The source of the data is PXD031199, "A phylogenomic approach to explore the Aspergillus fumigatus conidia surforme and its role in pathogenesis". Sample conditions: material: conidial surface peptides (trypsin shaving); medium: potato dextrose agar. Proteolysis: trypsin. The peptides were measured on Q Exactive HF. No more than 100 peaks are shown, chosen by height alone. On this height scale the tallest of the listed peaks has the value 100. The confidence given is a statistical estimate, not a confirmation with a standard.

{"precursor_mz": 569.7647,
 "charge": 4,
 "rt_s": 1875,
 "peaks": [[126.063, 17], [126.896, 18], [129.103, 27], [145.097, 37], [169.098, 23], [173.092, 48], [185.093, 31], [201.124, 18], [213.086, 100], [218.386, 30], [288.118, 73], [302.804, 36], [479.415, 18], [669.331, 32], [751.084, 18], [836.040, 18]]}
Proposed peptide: TADLPDVPAGGM(ox)HSGGGAPGHSSGK
Confidence in the match: uncertain
Precursor neutral mass: 2275.030 Da
Fragment assignments: 288.118 is b3, 173.092 is b2, 145.097 is a2, 669.331 is y7, 129.103 is y1-H2O